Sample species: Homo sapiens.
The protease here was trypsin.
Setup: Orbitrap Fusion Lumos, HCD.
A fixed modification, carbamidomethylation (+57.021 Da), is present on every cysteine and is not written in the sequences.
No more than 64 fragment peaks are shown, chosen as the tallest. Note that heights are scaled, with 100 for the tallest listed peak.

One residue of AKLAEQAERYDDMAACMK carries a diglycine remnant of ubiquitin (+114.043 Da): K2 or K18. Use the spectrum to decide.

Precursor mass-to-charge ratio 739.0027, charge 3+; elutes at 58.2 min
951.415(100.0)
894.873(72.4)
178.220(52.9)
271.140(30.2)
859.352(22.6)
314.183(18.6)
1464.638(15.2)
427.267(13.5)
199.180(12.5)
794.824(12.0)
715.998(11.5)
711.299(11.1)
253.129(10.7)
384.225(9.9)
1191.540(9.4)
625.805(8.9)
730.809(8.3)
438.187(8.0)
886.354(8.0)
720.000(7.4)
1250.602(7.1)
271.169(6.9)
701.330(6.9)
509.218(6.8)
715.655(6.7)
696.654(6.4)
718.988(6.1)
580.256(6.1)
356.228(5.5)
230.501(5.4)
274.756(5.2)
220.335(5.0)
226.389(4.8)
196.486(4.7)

K2 fits y14(2+) at 859.352, y15(2+) at 894.873 and y16(2+) at 951.415; the alternative, K18, fails to. With the modification at K2, the peptide reads AK(+114.04)LAEQAERYDDMAACMK.

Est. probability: 0.99
Explained peaks: 314.18 -> b2, 356.23 -> internal K(+114.04)L, 427.27 -> b3, 438.19 -> y3, 509.22 -> y4, 580.26 -> y5, 711.30 -> y6, 730.81 -> y12(2+), 794.82 -> y13(2+), 859.35 -> y14(2+), 886.35 -> y15-17(2+), 894.87 -> y15(2+), 951.42 -> y16(2+)